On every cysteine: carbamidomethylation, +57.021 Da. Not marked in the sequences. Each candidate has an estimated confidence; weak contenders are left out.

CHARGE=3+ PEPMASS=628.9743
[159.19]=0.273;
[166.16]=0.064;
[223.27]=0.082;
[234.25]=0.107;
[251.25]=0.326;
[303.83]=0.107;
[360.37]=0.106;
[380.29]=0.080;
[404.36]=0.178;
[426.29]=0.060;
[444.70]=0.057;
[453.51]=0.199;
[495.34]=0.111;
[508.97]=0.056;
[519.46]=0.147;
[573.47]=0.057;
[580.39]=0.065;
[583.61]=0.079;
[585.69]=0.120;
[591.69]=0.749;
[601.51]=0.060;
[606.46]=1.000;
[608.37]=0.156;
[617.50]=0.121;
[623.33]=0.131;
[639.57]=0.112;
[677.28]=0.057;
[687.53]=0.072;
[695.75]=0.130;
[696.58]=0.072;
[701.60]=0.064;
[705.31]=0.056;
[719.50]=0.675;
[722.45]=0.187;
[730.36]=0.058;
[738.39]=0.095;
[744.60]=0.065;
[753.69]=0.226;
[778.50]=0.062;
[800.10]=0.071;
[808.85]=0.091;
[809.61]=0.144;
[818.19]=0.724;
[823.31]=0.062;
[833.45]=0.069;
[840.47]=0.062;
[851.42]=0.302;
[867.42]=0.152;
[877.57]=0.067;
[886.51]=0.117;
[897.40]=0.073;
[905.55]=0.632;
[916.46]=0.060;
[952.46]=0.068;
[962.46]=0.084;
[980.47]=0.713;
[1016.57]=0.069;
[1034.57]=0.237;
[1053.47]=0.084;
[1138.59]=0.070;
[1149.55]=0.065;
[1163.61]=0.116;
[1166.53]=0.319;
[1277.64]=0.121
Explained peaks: 404.36: y3+; 519.46: y4+; 606.46: y5+; 303.83: y5++; 719.50: y6+; 360.37: y6++; 905.55: y7+; 453.51: y7++; 1034.57: y8+; 1163.61: y9+; 1277.64: y10+; 639.57: y10++; 695.75: y11++; 753.69: y12++; 818.19: y13++; 886.51: y14++; 591.69: y14+++; 251.25: b2+; 380.29: b3+; 495.34: b4+; 608.37: b5+; 722.45: b6+; 851.42: b7+; 426.29: b7++; 980.47: b8+; 1166.53: b9+; 1016.57: y8-H2O+; 508.97: y8-H2O++; 573.47: y9-H2O++; 744.60: y12-H2O++; 877.57: y14-H2O++; 705.31: b6-NH3+; 833.45: b7-H2O+; 962.46: b8-H2O+; 1149.55: b9-NH3+; 223.27: a2+; 580.39: a5+; 623.33: precursor-H2O+++; 159.19: immonium W
Possible sequences:
1) LHEDINEEWISDKTR (confidence 0.99)
Mods: none
Calculated mass: 1883.9014 Da
Mass error: -0.2 ppm
Matched intensity: 82%
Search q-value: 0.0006
From protein: NADH-ubiquinone oxidoreductase 75 kDa subunit, mitochondrial (NDUFS1, A0ABM5EMY0)
Position in protein: 278-292
Protein's organism: Pogona vitticeps
Residues the ladder does not order: K13-R15

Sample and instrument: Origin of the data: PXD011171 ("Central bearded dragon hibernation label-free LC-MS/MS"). The specimen is from Pogona vitticeps. Proteolysis was carried out with trypsin. Data acquired on Orbitrap Fusion Lumos. Fragment masses are of low resolution, good to about 0.5 m/z.